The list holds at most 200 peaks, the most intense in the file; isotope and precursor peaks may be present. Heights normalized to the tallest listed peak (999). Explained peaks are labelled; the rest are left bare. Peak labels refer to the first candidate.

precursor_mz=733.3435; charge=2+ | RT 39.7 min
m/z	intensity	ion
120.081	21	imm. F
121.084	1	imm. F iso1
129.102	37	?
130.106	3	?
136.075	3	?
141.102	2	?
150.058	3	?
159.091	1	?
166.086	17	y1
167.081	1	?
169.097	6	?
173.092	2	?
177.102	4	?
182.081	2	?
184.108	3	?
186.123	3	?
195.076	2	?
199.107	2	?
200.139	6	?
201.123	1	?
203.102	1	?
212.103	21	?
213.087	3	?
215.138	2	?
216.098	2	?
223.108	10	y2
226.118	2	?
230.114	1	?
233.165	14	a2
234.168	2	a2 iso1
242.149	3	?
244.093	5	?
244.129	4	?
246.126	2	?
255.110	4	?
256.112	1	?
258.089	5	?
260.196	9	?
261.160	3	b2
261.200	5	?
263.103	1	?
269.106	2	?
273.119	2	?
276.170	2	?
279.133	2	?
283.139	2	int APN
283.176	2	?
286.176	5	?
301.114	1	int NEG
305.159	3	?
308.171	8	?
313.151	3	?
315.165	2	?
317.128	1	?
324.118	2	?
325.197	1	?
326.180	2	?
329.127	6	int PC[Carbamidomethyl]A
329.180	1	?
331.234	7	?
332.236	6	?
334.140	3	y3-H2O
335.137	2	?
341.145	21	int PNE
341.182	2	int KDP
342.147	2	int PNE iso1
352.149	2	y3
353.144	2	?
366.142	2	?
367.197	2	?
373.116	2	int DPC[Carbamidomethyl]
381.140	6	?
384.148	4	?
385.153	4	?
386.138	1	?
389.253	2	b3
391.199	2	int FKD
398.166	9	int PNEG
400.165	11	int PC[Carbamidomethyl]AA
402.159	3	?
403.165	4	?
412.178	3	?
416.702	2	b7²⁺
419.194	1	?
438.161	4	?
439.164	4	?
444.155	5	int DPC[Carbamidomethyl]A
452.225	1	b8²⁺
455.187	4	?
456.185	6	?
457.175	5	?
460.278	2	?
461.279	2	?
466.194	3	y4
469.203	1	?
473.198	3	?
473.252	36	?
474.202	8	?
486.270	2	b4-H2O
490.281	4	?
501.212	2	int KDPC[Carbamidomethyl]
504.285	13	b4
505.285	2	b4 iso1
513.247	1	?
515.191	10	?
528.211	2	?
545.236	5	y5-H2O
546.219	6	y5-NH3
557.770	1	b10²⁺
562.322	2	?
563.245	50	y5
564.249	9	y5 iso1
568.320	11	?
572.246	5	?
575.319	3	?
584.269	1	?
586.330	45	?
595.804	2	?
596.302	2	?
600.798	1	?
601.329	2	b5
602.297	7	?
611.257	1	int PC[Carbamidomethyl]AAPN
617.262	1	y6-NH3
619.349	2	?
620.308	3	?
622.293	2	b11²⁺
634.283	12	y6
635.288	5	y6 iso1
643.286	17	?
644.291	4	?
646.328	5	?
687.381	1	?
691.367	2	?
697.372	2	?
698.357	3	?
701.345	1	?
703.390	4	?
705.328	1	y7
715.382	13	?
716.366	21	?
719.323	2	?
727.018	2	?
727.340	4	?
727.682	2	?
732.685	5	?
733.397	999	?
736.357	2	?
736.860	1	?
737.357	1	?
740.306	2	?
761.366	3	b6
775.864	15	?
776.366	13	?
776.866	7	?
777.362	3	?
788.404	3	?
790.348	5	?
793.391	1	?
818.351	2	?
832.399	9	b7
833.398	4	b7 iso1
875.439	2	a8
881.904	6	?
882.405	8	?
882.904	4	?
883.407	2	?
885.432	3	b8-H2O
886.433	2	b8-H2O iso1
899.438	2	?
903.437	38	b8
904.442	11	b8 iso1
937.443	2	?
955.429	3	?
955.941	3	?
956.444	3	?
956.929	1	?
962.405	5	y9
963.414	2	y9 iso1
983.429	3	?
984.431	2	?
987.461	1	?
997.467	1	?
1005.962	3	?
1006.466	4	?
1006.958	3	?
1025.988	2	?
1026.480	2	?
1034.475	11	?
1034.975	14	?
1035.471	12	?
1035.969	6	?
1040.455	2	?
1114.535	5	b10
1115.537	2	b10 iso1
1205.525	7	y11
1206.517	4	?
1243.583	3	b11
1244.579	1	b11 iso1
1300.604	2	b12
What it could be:
1) LFKDPC[Carbamidomethyl]AAPNEGF (99%)
Modifications: carbamidomethylation on C6; Share of listed intensity explained: 18%; Bond coverage: 11 of 12; Source protein: Methylosome protein WDR77 (WDR77, Q9BQA1); Residues: 60-72; Order not fixed by the main ion series: L1-F2

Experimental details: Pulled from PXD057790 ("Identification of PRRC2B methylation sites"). Sample: Homo sapiens. The study asks whether arginines in the RG-rich regions of the human RNA-binding protein PRRC2B are methylated. HA-tagged PRRC2B was immunoprecipitated from transfected HEK 293T cells, digested with chymotrypsin and analysed by LC-MS/MS to map methylated arginines. Anti-HA immunoprecipitation from HEK 293T cells; S-trap digestion with chymotrypsin, reduction and alkylation, Oasis HLB cleanup; nanoAcquity nanoLC on Q Exactive Plus, DDA Top10; Proteome Discoverer search for arginine methylation. Conditions of this sample: strain: HEK 293T; extract: chymotrypsin digest. Proteolysis was carried out with chymotrypsin. For these spectra the fragmentation method was HCD.